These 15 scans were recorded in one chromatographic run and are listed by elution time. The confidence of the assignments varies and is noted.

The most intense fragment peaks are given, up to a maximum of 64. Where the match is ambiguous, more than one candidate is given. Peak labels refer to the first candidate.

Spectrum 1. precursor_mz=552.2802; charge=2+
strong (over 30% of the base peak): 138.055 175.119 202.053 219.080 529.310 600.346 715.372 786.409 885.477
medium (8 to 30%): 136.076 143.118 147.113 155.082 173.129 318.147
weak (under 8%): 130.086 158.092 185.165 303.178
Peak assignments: b2-CH4SO at 155.082; y1-NH3 at 158.092; y1 at 175.119; b2 at 219.080; b3 at 318.147; y5 at 529.310; y6 at 600.346; y7 at 715.372; y8 at 786.409; y9 at 885.477
Call: AM[Oxidation]VADAPGLSR
Match probability: 99%
Other contenders: nothing close
Monoisotopic mass: 1102.5441 Da

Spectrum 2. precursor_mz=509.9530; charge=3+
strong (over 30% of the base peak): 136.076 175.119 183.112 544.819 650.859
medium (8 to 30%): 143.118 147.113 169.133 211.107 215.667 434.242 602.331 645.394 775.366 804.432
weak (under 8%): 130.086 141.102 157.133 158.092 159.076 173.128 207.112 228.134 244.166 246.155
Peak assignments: y1-NH3 at 158.092; y1 at 175.119; b2-NH3 at 211.107; b2 at 228.134; y2 at 246.155; y11+++ at 434.242; y9++ at 544.819; y10++ at 602.331; y11++ at 650.859; y7 at 804.432
Call: LNPDKRPNSFLAR
Match probability: 99%
Other contenders: nothing close
Monoisotopic mass: 1526.8318 Da

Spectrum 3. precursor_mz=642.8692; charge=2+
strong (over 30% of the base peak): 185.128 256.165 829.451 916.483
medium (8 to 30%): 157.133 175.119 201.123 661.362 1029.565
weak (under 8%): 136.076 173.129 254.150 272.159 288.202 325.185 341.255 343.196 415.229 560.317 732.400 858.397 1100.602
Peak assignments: a2 at 157.133; int(LS-CO) at 173.129; y1 at 175.119; b2 at 185.128; int(LS) at 201.123; int(ALS-H2O) at 254.150; b3 at 256.165; int(ALS) at 272.159; y2 at 288.202; int(AALS) at 343.196; y9++ at 415.229; y6 at 560.317; y7 at 661.362; y8 at 732.400; y9 at 829.451; y10 at 916.483; y11 at 1029.565; y12 at 1100.602
Call: LAALSPATGSGALR
Match probability: 99%
Other contenders: nothing close
Monoisotopic mass: 1283.7197 Da

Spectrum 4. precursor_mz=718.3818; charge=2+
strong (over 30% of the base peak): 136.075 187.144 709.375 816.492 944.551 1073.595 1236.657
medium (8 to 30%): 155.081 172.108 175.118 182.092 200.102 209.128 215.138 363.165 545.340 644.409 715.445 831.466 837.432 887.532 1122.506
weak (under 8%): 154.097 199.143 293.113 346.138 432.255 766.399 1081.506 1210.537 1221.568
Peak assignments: immonium Y at 136.075; a2 at 172.108; y1 at 175.118; b2-H2O at 182.092; b2 at 200.102; int(YE) at 293.113; b3-NH3 at 346.138; b3 at 363.165; y4 at 432.255; y5 at 545.340; y6 at 644.409; prec-H2O++ at 709.375; y7 at 715.445; y8 at 816.492; y9 at 887.532; y10 at 944.551; y11 at 1073.595; y12 at 1236.657
Call: QAYEGATAVIAVSR
Match probability: 99%
Other contenders: nothing close
Monoisotopic mass: 1434.7467 Da

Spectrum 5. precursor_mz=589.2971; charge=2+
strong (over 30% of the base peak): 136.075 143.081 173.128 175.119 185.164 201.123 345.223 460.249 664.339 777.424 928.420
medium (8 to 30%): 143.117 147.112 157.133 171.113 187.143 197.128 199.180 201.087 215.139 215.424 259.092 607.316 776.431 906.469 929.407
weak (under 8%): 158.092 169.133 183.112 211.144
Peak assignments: b2 at 143.081; int(LG-CO) at 143.117; y1-NH3 at 158.092; int(LG) at 171.113; y1 at 175.119; int(AE) at 201.087; int(EE) at 259.092; y3 at 345.223; y4 at 460.249; y5 at 607.316; y6 at 664.339; y7 at 777.424; y8 at 906.469
Call: AAEELGFDLGR
Match probability: 99%
Other contenders: nothing close
Monoisotopic mass: 1176.5775 Da

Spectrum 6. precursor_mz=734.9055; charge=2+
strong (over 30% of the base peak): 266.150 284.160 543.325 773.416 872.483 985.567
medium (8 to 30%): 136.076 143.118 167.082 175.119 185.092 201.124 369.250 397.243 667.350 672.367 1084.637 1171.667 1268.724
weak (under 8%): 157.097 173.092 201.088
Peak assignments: int(PS-CO) at 157.097; int(PS-H2O) at 167.082; a2 at 173.092; y1 at 175.119; int(PS) at 185.092; b2 at 201.088; int(VT) at 201.124; int(PSV-H2O) at 266.150; int(PSV) at 284.160; int(PSVI) at 397.243; y5 at 543.325; y6 at 672.367; y7 at 773.416; y8 at 872.483; y9 at 985.567; y10 at 1084.637; y11 at 1171.667; y12 at 1268.724
Call: AEPSVIVTEPLTGR
Match probability: 99%
Other contenders: nothing close
Monoisotopic mass: 1467.7933 Da

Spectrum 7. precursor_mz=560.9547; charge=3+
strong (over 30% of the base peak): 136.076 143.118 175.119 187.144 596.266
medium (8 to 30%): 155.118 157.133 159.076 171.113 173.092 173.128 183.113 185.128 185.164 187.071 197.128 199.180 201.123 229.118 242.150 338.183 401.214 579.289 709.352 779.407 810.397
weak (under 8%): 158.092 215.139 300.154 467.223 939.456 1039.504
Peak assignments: immonium Y at 136.076; int(IG-CO) at 143.118; y1-NH3 at 158.092; a2 at 159.076; int(IG) at 171.113; int(AT) at 173.092; y1 at 175.119; b2 at 187.071; int(TI-CO) at 187.144; int(TI-H2O) at 197.128; int(TI) at 215.139; int(LQ) at 242.150; b3 at 300.154; y2 at 338.183; y3 at 467.223; y4 at 596.266; y5 at 709.352; y6 at 810.397; y9 at 1039.504
Call: GELQTIGATTLEEYR
Match probability: 99%
Other contenders: nothing close
Monoisotopic mass: 1679.8366 Da

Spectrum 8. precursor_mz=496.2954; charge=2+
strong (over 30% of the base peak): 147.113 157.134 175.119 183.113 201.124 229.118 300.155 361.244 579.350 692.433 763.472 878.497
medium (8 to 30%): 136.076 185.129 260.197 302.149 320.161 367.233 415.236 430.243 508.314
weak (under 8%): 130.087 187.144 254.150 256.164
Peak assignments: y1-NH3 at 130.087; y1 at 147.113; int(AI-CO) at 157.134; int(AI) at 185.129; a2 at 201.124; b2 at 229.118; int(AIA) at 256.164; y2 at 260.197; b3 at 300.155; int(AFT-H2O) at 302.149; int(AFT) at 320.161; y3 at 361.244; y4 at 508.314; y5 at 579.350; y6 at 692.433; y7 at 763.472; y8 at 878.497
Call: LDAIAFTIK
Match probability: 99%
Other contenders: nothing close
Monoisotopic mass: 990.5750 Da

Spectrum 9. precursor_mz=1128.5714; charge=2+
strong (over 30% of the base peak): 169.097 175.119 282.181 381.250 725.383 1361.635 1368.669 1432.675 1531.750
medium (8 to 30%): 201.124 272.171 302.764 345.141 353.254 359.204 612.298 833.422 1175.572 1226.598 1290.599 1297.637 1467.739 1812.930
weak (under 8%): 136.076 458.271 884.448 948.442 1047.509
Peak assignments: int(PA) at 169.097; y1 at 175.119; b2 at 201.124; y2 at 272.171; int(PAL) at 282.181; int(TGGE) at 345.141; y3 at 359.204; int(PALV) at 381.250; y4 at 458.271; b7 at 612.298; b8 at 725.383; y7 at 833.422; y8-CH4SO at 884.448; y8 at 948.442; y9 at 1047.509; y10 at 1175.572; y11-CH4SO at 1226.598; y11 at 1290.599; y12-CH4SO at 1297.637; y12 at 1361.635; y13-CH4SO at 1368.669; y13 at 1432.675; y14-CH4SO at 1467.739; y14 at 1531.750; y17 at 1812.930
Call: VTGGEPALVAADQVDLM[Oxidation]DVSPR
Match probability: 90%
Other contenders: nothing close
Monoisotopic mass: 2255.1104 Da

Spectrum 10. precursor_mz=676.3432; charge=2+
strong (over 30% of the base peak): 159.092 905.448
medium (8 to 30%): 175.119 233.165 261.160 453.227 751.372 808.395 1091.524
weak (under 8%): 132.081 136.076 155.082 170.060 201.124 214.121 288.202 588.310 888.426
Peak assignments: immonium Y at 136.076; int(PG) at 155.082; immonium W at 159.092; y1 at 175.119; a2 at 233.165; b2 at 261.160; y2 at 288.202; y8++ at 453.227; y5 at 588.310; y6 at 751.372; y7 at 808.395; y8-NH3 at 888.426; y8 at 905.448; y9 at 1091.524
Call: FLWPGYGENLR
Match probability: 99%
Other contenders: nothing close
Monoisotopic mass: 1350.6721 Da

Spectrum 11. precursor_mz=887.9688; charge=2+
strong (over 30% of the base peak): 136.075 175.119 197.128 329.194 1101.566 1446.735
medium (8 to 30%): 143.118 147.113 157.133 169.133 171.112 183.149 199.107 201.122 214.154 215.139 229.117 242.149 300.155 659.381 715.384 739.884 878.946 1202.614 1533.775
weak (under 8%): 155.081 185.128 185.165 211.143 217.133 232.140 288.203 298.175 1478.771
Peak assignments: int(PG) at 155.081; int(VP-CO) at 169.133; y1 at 175.119; int(VP) at 197.128; int(IS) at 201.122; a2 at 214.154; int(EV) at 229.117; y2 at 232.140; b2 at 242.149; int(ISP) at 298.175; y3 at 329.194; y6 at 715.384; prec-H2O++ at 878.946; y10 at 1101.566; y11 at 1202.614; b13 at 1446.735; y14 at 1533.775
Call: QISPFTGTEVWTVPGR
Match probability: 90%
Other contenders: nothing close
Monoisotopic mass: 1773.9050 Da

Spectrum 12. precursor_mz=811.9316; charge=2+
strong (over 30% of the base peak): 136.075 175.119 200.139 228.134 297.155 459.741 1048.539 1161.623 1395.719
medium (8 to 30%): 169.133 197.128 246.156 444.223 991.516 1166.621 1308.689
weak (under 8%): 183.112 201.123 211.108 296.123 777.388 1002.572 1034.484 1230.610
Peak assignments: immonium Y at 136.075; int(LS-H2O) at 183.112; a2 at 200.139; int(LS) at 201.123; b2-NH3 at 211.108; b2 at 228.134; y3 at 296.123; b3-H2O at 297.155; b4-H2O at 444.223; y7 at 777.388; y9 at 991.516; b9 at 1002.572; y10 at 1048.539; y11 at 1161.623; y12 at 1308.689; y13 at 1395.719
Call: NLSFIGTLRPEVYGG
Match probability: 99%
Other contenders: nothing close
Monoisotopic mass: 1621.8464 Da

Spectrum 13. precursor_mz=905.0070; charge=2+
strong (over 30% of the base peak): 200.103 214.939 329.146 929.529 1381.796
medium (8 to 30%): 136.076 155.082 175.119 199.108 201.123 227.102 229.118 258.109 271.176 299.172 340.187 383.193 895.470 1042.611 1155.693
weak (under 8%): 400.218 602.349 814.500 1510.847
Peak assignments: int(EP-CO) at 199.108; b3 at 200.103; int(VE-CO) at 201.123; int(EP) at 227.102; int(VE) at 229.118; a4 at 271.176; b4 at 299.172; int(PEI) at 340.187; y5 at 602.349; y7 at 814.500; y8 at 929.529; y9 at 1042.611; y10 at 1155.693; y12 at 1381.796; y13 at 1510.847
Call: GAAVEPEILDLVDVLQK
Match probability: 99%
Other contenders: nothing close
Monoisotopic mass: 1807.9931 Da

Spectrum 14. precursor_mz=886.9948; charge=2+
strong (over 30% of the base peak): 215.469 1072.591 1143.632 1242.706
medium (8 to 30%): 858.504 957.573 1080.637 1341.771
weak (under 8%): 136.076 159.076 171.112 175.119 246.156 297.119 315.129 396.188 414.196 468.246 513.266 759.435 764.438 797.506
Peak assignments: b2 at 159.076; int(VA) at 171.112; y1 at 175.119; y2 at 246.156; b4-H2O at 315.129; b5-H2O at 414.196; b6-H2O at 513.266; y7 at 759.435; y15++ at 764.438; y8 at 858.504; y9 at 957.573; y10 at 1072.591; y11 at 1143.632; y12 at 1242.706; y13 at 1341.771
Call: SASSVVVADVVTAVLEAR
Match probability: 99%
Other contenders: nothing close
Monoisotopic mass: 1771.9680 Da

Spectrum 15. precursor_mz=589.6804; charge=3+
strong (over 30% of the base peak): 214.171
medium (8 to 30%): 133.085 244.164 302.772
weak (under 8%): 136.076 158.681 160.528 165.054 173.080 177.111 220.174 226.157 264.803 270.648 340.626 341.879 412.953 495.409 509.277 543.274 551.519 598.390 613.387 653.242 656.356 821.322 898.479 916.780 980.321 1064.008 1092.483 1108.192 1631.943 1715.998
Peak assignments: y2-H2O at 226.157; y2 at 244.164; b6 at 543.274; y6 at 598.390; b7 at 656.356
Call: SGGLDIIVIDSVAALVPK
Match probability: 60%
Other contenders: nothing close

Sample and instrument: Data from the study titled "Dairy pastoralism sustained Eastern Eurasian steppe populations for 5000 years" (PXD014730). Ancient dental calculus from individuals at archaeological sites in the Eastern Eurasian steppe was analysed by shotgun proteomics to detect dietary milk proteins. The aim was to date the onset of ruminant and horse dairying across about 5000 years. Sample conditions: organism: Homo sapiens (ancient); material: dental calculus; extract: demineralized, SP3 protein extraction. Cleavage enzyme: trypsin. The instrument in this experiment was Q Exactive.